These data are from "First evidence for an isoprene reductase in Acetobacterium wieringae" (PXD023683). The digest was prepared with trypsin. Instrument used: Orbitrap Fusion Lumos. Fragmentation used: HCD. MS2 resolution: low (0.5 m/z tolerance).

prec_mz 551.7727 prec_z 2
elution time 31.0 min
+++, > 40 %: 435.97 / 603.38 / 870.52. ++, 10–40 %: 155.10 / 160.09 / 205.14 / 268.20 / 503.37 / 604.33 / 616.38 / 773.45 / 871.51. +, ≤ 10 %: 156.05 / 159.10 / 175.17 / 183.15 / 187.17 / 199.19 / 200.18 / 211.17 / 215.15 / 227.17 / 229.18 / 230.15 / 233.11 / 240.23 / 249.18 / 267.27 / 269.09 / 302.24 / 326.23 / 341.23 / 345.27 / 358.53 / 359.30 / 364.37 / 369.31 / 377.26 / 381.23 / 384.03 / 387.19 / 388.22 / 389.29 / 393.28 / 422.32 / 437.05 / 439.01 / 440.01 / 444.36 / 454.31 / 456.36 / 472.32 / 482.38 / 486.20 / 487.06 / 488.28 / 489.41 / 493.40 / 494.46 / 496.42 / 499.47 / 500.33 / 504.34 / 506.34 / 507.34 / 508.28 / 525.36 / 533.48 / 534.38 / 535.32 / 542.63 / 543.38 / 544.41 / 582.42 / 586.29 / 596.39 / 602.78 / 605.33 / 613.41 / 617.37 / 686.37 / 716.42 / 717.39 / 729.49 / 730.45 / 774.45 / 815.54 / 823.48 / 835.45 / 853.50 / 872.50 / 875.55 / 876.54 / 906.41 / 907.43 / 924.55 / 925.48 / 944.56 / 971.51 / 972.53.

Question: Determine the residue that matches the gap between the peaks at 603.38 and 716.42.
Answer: Delta = 113.04; match: leucine or isoleucine (L/I) (residue mass 113.08).

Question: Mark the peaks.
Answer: y1+ 175.17; y3+ 377.26; y4+ 506.34; y5+ 603.38; y6+ 716.42; y7+ 773.45; y8+ 870.52; y8++ 435.97; y9+ 971.51; b2+ 233.11; b4+ 387.19; b5+ 500.33; y4-H2O+ 488.28; y5-NH3+ 586.29; b5-H2O+ 482.38; a2+ 205.14; a5+ 472.32; y4-H2O+ 13C 489.41; y5+ 13C 604.33; y6+ 13C 717.39; y7+ 13C 774.45; y8+ 13C 871.51; y9+ 13C 972.53

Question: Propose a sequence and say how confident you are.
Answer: MTPGIPEAMR (0.99)

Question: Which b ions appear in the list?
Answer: b2, b4 and b5.

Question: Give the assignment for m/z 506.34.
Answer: At m/z 506.34: y4+, corresponding to the last 4 residues (EAMR), charge 1+.

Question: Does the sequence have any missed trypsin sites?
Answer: There are none.

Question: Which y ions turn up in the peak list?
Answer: y1, y3, y4, y5, y6, y7, y8 and y9.